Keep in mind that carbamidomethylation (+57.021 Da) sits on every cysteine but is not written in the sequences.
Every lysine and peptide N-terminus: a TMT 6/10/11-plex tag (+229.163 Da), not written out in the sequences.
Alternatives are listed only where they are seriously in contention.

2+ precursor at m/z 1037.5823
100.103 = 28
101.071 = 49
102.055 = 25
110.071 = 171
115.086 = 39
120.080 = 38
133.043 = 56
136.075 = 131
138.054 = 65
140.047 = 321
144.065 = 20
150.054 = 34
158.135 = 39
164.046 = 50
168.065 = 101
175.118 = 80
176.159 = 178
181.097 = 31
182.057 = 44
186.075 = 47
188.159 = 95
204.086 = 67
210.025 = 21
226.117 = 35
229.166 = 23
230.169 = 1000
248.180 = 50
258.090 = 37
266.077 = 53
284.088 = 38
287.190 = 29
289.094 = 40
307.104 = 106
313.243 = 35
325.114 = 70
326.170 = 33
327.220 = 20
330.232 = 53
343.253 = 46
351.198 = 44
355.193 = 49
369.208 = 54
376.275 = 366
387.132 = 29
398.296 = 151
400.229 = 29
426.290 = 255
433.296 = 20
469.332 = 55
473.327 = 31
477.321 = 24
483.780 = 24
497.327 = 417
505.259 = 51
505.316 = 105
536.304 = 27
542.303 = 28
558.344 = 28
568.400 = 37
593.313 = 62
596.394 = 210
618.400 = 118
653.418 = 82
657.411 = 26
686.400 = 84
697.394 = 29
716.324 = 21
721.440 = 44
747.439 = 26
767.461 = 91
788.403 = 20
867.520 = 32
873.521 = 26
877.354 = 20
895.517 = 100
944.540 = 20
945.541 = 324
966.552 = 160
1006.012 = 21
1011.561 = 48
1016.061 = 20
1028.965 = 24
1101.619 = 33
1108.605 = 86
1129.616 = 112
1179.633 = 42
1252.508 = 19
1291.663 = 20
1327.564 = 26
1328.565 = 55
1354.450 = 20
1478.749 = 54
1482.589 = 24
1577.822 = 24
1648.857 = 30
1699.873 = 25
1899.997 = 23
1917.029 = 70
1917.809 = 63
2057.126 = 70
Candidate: PVAVGNQAYPTELEK, 99%
Calculated mass: 2073.1512 Da; Mass error: -0.6 ppm; Share of listed intensity explained: 54%; From protein: VWFA domain-containing protein (NEMVEDRAFT_v1g207953, A7S7E3); Residues: 3085-3099; Taxon: Nematostella vectensis; Observed mass: 2073.150 Da; Termini: one end was not made by the enzyme; Residues the ladder does not order: P10-T11
Ions assigned: whole tag = 230.169; b_3 = 497.327; y_1 = 376.275; y_6 = 945.541; b_2 = 426.290; b_4 = 596.394; b_8 = 966.552; a_2 = 398.296; imm. Y = 136.075; y_3 = 618.400; b_9 = 1129.616; y_2 = 505.316; b_7 = 895.517; b_6 = 767.461; y_7 = 1108.605; b_5 = 653.418; a_3 = 469.332; imm. Q = 101.071; y_8 = 1179.633; a_4 = 568.400; a_9 = 1101.619; a_7 = 867.520; y_13 = 1648.857; y_4 = 747.439; imm. E = 102.055; y_12 = 1577.822; b_1 = 327.220

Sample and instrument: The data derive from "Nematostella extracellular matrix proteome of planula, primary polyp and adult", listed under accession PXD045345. Source species: Nematostella vectensis. Sample details: material: decellularized mesoglea (extracellular matrix). Digestion was done with trypsin. The instrument was Q Exactive.